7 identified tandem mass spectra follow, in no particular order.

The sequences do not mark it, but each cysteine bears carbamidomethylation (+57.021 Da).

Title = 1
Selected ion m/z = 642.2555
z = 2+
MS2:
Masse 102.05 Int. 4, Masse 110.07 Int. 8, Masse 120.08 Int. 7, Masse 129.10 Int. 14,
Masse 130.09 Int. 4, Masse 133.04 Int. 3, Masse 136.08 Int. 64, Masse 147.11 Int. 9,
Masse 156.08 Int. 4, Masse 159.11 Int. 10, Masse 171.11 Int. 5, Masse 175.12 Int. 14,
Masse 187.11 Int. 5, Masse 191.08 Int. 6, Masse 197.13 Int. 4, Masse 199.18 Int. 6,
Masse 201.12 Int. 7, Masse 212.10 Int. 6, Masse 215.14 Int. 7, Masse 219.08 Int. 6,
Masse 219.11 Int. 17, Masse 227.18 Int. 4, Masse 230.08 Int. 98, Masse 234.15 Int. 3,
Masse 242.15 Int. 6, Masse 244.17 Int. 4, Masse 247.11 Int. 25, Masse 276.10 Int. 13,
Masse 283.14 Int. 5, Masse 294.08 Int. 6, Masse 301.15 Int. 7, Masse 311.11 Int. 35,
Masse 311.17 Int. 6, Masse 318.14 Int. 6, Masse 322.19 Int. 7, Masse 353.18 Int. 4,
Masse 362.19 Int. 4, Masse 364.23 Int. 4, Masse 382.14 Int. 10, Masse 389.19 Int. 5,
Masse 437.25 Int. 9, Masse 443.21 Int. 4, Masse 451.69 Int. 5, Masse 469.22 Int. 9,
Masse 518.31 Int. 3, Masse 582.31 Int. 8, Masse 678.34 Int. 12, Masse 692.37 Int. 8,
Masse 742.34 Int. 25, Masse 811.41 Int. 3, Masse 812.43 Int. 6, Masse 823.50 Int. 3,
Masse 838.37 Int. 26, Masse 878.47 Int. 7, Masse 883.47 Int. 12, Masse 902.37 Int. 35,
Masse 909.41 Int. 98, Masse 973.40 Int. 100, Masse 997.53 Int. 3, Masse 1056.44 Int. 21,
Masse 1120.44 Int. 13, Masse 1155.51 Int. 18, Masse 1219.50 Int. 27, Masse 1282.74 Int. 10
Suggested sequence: YM[Oxidation]ACCLM[Oxidation]FR - 0.95; else YM[Oxidation]ACCLMYR - 0.05
The fragments do not clearly separate these candidates.
PTMs: oxidation on M2 and oxidation on M7
Share of listed intensity explained: 58%
Explained peaks (first sequence): Imm-F at 120.08, Imm-C(cam) at 133.04, Imm-Y at 136.08, y1+ at 175.12, b2-CH4SO+ at 247.11, y4-NH3++ at 283.14, b2+ at 311.11, b3-CH4SO+ at 318.14, y2+ at 322.19, b3+ at 382.14, y6++ at 451.69, y3+ at 469.22, y4-CH4SO+ at 518.31, y4+ at 582.31, y5-CH4SO+ at 678.34, y5+ at 742.34, y6-CH4SO+ at 838.37, y6+ at 902.37, y7-CH4SO+ at 909.41, y7+ at 973.40, y8-CH4SO+ at 1056.44, y8+ at 1120.44

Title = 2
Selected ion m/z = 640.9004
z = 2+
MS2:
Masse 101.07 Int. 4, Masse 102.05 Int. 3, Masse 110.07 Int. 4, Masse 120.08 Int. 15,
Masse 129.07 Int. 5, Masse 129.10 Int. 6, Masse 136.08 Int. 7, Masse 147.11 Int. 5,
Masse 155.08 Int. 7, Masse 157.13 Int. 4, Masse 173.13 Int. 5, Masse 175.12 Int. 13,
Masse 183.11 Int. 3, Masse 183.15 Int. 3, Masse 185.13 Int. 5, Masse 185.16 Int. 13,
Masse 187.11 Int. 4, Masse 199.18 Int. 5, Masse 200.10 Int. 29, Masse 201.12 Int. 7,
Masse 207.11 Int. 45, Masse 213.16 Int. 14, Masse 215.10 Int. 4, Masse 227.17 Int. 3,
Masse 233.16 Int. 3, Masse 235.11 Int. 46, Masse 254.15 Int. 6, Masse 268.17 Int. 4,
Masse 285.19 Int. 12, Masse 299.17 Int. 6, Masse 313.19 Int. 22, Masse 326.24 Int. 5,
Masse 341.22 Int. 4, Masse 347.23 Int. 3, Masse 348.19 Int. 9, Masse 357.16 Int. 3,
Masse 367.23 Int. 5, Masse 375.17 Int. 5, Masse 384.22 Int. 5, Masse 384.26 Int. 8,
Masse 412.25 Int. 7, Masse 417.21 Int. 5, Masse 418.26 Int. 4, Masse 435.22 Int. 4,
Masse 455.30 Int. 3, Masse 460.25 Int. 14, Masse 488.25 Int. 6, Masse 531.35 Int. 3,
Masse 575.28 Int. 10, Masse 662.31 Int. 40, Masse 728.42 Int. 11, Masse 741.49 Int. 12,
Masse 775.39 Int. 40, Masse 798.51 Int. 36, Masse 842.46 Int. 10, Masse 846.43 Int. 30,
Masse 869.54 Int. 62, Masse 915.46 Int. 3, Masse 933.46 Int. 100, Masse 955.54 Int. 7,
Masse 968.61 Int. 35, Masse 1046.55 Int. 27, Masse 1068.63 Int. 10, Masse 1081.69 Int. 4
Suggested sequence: GAALVAGPILASLK - 0.99
PTMs: none
Share of listed intensity explained: 31%
Explained peaks: a2+ at 101.07, b2+ at 129.07, y1-H2O+ at 129.10, y1+ at 147.11, b3+ at 200.10, int GPI at 268.17, a4+ at 285.19, b4+ at 313.19, int LVAG at 341.22, y3+ at 347.23, a5+ at 384.26, b5+ at 412.25, y4+ at 418.26, y5+ at 531.35, y7+ at 741.49, y8+ at 798.51, y9+ at 869.54, y10+ at 968.61, y11+ at 1081.69

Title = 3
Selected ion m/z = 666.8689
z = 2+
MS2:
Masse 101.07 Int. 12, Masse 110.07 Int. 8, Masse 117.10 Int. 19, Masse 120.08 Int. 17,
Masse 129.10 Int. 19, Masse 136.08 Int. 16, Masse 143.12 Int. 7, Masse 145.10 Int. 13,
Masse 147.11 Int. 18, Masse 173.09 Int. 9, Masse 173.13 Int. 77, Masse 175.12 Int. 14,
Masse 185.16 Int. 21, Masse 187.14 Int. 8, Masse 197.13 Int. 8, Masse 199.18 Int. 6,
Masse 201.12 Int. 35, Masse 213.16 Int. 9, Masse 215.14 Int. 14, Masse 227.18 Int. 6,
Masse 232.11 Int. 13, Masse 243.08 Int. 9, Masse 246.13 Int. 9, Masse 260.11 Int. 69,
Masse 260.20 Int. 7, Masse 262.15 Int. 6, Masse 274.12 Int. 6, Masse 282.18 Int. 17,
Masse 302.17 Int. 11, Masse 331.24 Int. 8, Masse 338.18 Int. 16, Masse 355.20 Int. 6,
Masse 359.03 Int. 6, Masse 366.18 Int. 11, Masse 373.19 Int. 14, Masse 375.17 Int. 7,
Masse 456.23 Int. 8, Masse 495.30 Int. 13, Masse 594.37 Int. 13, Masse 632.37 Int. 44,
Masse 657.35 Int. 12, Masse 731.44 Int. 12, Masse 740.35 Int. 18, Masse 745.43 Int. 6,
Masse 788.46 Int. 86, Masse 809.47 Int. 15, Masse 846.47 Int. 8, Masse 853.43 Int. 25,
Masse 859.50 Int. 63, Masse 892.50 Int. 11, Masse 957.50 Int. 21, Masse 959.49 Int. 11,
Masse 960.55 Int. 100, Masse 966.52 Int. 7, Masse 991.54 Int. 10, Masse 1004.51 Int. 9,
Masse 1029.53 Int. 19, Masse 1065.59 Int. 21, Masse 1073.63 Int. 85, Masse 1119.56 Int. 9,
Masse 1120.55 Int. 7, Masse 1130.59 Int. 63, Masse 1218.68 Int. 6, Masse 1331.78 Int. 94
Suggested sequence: VCLTAGVGSIISR - 0.99
PTMs: only the fixed ones
Share of listed intensity explained: 39%
Explained peaks: y1+ at 175.12, a2+ at 232.11, b2+ at 260.11, y2+ at 262.15, b3+ at 373.19, int CLT at 375.17, b4-H2O+ at 456.23, y6+ at 632.37, y7+ at 731.44, y8+ at 788.46, y9+ at 859.50, y10+ at 960.55, y11+ at 1073.63

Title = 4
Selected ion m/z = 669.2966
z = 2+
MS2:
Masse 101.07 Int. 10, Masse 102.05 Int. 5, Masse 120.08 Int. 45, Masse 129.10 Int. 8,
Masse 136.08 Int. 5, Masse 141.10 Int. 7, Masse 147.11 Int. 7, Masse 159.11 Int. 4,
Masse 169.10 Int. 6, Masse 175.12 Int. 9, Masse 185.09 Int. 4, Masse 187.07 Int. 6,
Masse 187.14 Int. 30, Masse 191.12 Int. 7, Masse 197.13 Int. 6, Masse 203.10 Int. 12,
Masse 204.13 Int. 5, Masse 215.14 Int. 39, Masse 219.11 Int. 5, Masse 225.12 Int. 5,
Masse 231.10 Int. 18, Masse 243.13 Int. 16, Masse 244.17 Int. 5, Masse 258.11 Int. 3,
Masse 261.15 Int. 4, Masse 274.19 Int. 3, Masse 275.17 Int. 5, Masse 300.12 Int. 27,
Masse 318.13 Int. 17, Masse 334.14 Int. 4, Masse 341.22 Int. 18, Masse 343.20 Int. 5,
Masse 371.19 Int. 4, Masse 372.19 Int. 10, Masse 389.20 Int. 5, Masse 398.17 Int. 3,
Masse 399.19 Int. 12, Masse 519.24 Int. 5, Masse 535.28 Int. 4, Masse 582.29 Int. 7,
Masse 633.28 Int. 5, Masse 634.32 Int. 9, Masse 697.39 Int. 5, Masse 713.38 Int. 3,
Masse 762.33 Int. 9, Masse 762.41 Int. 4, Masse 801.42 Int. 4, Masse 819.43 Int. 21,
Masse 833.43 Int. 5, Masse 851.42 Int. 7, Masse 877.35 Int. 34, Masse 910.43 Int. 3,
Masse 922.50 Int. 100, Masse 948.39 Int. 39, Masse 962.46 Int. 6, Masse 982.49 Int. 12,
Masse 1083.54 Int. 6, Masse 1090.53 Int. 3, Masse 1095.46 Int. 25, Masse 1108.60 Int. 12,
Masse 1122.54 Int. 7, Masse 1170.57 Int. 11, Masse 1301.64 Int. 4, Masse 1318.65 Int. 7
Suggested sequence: ELFADENDEAGK - 0.99
PTMs: none
Share of listed intensity explained: 36%
Explained peaks: a1+ at 102.05, Imm-F at 120.08, y1-H2O+ at 129.10, y1+ at 147.11, y2+ at 204.13, a2+ at 215.14, b2-H2O+ at 225.12, b2+ at 243.13, int EAG at 258.11, y3+ at 275.17, int FAD at 334.14, b3-H2O+ at 372.19, y5+ at 519.24, y6+ at 633.28, y7+ at 762.33, y8+ at 877.35, y9+ at 948.39, y10+ at 1095.46

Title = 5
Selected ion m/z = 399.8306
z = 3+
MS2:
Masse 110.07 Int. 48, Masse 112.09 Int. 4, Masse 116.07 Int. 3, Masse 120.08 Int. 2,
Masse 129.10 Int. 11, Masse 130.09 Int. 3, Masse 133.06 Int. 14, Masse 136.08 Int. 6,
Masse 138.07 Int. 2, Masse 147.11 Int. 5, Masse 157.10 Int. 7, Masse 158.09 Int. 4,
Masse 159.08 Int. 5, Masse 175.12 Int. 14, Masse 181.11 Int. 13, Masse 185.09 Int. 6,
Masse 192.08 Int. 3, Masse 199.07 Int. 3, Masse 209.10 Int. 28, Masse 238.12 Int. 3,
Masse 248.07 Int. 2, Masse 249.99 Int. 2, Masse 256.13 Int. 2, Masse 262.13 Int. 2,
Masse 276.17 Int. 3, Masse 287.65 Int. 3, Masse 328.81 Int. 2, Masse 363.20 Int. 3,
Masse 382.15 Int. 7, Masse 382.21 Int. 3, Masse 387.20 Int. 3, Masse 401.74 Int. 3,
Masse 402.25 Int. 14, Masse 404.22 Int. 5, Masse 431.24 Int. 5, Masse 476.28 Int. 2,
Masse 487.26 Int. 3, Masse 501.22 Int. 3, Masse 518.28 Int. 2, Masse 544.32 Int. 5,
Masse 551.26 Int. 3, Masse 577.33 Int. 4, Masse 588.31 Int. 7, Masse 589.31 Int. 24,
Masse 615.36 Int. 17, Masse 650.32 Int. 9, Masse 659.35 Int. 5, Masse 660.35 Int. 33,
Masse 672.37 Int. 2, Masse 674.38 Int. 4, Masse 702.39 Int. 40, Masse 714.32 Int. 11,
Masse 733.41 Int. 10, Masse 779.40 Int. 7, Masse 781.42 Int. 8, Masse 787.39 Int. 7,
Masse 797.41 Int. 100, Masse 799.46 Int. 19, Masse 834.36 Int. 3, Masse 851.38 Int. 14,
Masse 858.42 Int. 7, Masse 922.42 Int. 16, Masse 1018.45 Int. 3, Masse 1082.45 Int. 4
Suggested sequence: DCAHYM[Oxidation]QTR - 0.99
PTMs: oxidation on M6
Share of listed intensity explained: 27%
Explained peaks: Imm-H at 110.07, Imm-R-NH3 at 112.09, Imm-Y at 136.08, y1-NH3+ at 158.09, y1+ at 175.12, a2+ at 248.07, y2+ at 276.17, y3-NH3+ at 387.20, y3+ at 404.22, y4-CH4SO+ at 487.26, y4+ at 551.26, y5-CH4SO+ at 650.32, y5+ at 714.32, y6-CH4SO+ at 787.39, y6-NH3+ at 834.36, y6+ at 851.38, y7-CH4SO+ at 858.42, y7+ at 922.42, y8-CH4SO+ at 1018.45, y8+ at 1082.45

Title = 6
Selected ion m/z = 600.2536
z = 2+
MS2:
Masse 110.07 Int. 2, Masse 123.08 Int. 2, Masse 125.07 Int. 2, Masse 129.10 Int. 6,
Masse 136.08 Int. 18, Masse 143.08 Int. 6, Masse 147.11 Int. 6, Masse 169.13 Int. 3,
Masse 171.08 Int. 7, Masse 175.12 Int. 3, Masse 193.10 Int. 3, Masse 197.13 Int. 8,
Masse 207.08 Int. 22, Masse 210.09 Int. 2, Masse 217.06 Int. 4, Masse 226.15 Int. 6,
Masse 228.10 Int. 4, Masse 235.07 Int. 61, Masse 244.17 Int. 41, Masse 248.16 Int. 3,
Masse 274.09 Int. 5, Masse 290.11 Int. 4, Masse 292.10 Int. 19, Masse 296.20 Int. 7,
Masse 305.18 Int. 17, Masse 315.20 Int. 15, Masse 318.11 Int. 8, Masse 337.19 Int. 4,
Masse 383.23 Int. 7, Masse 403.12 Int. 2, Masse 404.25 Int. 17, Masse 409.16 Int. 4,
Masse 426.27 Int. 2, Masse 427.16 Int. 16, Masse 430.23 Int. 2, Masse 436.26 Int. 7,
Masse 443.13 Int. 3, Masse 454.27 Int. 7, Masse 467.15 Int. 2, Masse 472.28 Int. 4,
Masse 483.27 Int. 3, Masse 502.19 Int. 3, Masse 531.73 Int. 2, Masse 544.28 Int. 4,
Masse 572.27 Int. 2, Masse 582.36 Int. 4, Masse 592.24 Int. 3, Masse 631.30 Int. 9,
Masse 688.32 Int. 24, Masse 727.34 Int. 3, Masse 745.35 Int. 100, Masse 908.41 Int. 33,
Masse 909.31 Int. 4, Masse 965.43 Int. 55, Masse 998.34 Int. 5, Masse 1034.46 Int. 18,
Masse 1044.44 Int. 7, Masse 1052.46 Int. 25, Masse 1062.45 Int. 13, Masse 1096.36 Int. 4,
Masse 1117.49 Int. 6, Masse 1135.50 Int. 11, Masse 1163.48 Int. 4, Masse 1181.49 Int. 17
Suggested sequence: M[Oxidation]SGYGGSNDAPK - 0.99
PTMs: oxidation on M1
Share of listed intensity explained: 68%
Explained peaks: y1-H2O+ at 129.10, Imm-Y at 136.08, y1+ at 147.11, b2-CH4SO+ at 171.08, a2+ at 207.08, b2-H2O+ at 217.06, y2-H2O+ at 226.15, b3-CH4SO+ at 228.10, b2+ at 235.07, y2+ at 244.17, b3-H2O+ at 274.09, b3+ at 292.10, y3+ at 315.20, y4+ at 430.23, y5+ at 544.28, y6+ at 631.30, y7+ at 688.32, y8-H2O+ at 727.34, y8+ at 745.35, y9+ at 908.41, y10+ at 965.43, y11-H2O+ at 1034.46, y11+ at 1052.46

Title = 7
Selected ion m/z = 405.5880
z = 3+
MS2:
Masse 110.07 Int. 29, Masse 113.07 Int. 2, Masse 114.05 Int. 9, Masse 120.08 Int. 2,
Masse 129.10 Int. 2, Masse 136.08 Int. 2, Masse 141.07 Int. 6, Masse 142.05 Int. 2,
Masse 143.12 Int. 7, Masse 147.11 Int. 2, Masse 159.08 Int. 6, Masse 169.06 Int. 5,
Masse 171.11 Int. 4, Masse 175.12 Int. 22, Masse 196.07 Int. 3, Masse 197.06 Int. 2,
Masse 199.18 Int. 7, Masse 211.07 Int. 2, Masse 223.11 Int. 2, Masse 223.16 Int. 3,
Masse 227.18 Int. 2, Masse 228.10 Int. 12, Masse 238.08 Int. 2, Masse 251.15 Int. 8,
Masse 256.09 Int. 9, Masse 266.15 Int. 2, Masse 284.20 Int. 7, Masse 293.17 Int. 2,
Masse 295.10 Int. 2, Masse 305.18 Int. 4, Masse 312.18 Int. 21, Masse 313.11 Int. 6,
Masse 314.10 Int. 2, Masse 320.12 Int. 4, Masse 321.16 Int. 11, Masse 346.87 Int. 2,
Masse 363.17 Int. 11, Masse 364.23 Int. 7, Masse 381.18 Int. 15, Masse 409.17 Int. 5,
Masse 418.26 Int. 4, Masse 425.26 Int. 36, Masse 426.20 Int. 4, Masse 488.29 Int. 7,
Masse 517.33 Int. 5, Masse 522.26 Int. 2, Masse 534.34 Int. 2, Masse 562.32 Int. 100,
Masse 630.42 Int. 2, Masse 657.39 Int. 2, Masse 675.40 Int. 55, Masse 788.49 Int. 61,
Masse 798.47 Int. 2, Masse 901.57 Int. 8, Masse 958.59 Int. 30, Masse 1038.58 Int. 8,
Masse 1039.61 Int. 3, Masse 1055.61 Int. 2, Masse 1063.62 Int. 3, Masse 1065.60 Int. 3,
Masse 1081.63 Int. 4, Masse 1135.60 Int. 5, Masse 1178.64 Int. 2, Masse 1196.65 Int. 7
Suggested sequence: KVPYPLVISAK - 0.90
PTMs: none
Share of listed intensity explained: 6%
Explained peaks: y1-H2O+ at 129.10, Imm-Y at 136.08, y1+ at 147.11, b5++ at 293.17, y3+ at 305.18, y7++ at 364.23, y4+ at 418.26, b4+ at 488.29, y5+ at 517.33, y6+ at 630.42

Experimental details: The sample is from Nicotiana benthamiana. Digestion was done with trypsin. Fragment peaks have been charge-reduced to 1+ wherever their charge could be determined.